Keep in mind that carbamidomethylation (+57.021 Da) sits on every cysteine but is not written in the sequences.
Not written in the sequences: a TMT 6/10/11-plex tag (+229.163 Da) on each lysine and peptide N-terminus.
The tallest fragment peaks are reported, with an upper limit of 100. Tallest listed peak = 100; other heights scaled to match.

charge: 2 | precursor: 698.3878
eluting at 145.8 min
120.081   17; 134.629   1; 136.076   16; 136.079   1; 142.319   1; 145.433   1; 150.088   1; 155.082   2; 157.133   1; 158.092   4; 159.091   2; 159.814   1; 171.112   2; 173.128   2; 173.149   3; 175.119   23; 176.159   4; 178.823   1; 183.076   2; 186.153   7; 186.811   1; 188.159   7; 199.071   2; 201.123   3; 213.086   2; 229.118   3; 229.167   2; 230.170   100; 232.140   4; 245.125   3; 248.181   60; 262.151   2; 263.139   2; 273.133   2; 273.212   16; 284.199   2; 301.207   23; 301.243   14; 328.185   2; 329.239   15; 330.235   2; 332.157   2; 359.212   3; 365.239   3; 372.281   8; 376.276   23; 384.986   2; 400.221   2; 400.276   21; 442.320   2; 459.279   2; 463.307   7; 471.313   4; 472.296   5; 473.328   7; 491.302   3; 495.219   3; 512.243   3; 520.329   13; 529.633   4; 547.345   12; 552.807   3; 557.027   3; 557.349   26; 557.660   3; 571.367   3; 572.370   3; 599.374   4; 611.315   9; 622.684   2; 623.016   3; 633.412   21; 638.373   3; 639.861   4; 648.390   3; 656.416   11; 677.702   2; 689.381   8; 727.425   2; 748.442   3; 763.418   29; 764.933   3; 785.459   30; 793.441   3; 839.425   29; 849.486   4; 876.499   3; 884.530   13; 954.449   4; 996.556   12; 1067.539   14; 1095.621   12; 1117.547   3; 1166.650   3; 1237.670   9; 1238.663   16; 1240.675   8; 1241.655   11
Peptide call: VLDVEVYSSR
ID confidence: secure
PTMs: only the fixed ones
Elemental formula: C59[13C]4H103N14[15N]O20
Monoisotopic mass: 1394.7608 Da
Mass error: +0.2 ppm
Explained intensity: 41%
Bonds covered: 8 of 9
From protein: Protein O-linked-mannose beta-1,2-N-acetylglucosaminyltransferase 1 (POMGNT1, Q8WZA1)
Organism: Homo sapiens
Fragment matches: 136.08: imm Y, 158.09: y1-NH3, 175.12: y1, 230.17: whole tag, 245.13: y2-NH3, 262.15: y2, 301.24: a1, 328.19: internal-LDV, 329.24: b1, 332.16: y3-NH3, 442.32: b2, 495.22: y4-NH3, 512.24: y4, 557.35: b3, 611.32: y5, 656.42: b4, 689.38: precursor-H2O(2+), 785.46: b5, 839.43: y7, 884.53: b6, 954.45: y8, 1067.54: y9

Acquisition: The origin of the sample is Homo sapiens. Sample details: material: lung tissue; clinical group: never-smoker lung adenocarcinoma without EGFR or ALK alteration; extract: tryptic peptides, high-pH reversed-phase fraction, global proteome; fraction: 16. The proteins had been digested by trypsin. MS2 spectra: HCD, acquired on Q Exactive.